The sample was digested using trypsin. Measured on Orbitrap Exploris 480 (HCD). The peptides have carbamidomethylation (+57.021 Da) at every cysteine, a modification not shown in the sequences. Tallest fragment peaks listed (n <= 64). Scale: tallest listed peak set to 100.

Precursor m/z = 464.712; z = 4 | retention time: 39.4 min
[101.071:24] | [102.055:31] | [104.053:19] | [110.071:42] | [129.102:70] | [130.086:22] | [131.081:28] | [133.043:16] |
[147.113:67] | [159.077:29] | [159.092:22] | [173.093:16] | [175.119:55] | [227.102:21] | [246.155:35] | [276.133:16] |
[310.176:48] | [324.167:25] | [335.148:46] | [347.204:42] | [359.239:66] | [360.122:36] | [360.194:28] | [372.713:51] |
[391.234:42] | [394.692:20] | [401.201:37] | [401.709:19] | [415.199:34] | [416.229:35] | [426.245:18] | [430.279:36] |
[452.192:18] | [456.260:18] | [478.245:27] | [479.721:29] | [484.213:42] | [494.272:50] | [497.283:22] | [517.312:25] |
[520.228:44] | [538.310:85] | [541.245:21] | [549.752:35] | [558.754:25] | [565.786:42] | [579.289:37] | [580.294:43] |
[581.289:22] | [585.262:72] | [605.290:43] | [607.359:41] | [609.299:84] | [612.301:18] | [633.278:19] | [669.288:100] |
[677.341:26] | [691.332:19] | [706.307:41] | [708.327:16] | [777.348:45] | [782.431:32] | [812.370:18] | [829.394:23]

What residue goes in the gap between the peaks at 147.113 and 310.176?
The residue mass of tyrosine (Y) is 163.063, which matches the gap of 163.063.

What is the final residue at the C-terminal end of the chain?
K (lysine).

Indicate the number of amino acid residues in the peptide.
Number of residues: 17.

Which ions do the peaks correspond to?
E immonium at 102.055; M immonium at 104.053; H immonium at 110.071; y1-H2O at 129.102; y1-NH3 at 130.086; y1 at 147.113; a2 at 173.093; y2 at 310.176; y5++ at 335.148; int. PM[Oxidation]D at 360.122; b8++ at 415.199; b9++ at 479.721; b11-H2O++ at 549.752; b11++ at 558.754; b12-H2O++ at 585.262; y5-CH4SO at 605.290; b6 at 633.278; y5 at 669.288; b8 at 829.394

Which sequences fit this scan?
AEHHTGPVETGAPM[Oxidation]DYK
ID confidence: 0.99
Probably co-isolated: RPDDTPETMTAR/3 at m/z 463.89, with y1 at 175.119; y2 at 246.155; y3 at 347.204; y4 at 478.245; b4 at 484.213; y5 at 579.289